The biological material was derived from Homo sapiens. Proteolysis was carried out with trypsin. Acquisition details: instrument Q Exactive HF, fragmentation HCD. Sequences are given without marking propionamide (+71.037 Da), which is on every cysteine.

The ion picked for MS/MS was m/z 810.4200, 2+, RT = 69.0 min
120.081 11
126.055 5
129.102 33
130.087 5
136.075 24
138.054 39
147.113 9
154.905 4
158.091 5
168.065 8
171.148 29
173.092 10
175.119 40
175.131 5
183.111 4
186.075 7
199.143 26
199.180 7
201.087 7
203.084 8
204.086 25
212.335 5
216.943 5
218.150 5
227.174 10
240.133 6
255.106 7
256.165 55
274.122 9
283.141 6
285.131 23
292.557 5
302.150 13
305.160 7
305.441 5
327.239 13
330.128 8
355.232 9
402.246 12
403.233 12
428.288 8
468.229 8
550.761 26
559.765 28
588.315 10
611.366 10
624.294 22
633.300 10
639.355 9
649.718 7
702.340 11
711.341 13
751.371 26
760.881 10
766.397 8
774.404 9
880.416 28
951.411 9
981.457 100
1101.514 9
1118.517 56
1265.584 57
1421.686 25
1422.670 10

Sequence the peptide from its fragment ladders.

The precursor ion at m/z 810.4200 carries charge 2+, so its neutral mass is 1618.825 Da.

Beginning at water plus a proton (19.018), read the y ions from the C-terminus:
y1 175.119: +156.101 = R
y3 402.246: +227.127 = a gap that could be A + R, or L/I + N, or Q + V
y 588.315: +186.069 = a gap that could be W, or A + D, or E + G
y 751.371: +163.056 = Y
y 880.416: +129.045 = E
y 981.457: +101.041 = T
y 1118.517: +137.060 = H
y 1265.584: +147.067 = F
y 1421.686: +156.102 = a gap that could be R, or G + V
Delta (MH+ - last y): 198.15 = tentatively V + V

b series, read from the N-terminus, starting from a proton (1.007):
b2 199.143: +198.136 = tentatively V + V
b3 256.165: +57.022 = G
b4 355.232: +99.067 = V
b6 639.355: +284.123 = a gap that could be F + H

Reading, N- to C-terminus: <gap 198.136>GVFHTEY<gap 186.069><gap 227.127>R (unresolved stretches are given as masses).

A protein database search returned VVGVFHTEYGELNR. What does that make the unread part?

Gap 198.136 -> VV (198.137)
Gap 186.069 -> GE (186.064)
Gap 227.127 -> LN (227.127)
Peptide mass: 1618.810 Da (calculated).

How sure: fairly confident, 90%
Peak labels:
ion	m/z
immonium F	120.081
immonium Y	136.075
y_1-NH3	158.091
a_2	171.148
y_1	175.119
b_2	199.143
b_3	256.165
a_4	327.239
b_4	355.232
y_3	402.246
internal VGVF	403.233
y_9-H2O^2	550.761
y_9^2	559.765
y_5	588.315
a_6	611.366
y_10-H2O^2	624.294
y_10^2	633.300
b_6	639.355
y_12-H2O^2	702.340
y_12^2	711.341
y_6	751.371
y_13^2	760.881
y_7	880.416
y_8	981.457
y_9-NH3	1101.514
y_9	1118.517
y_10	1265.584
y_12	1421.686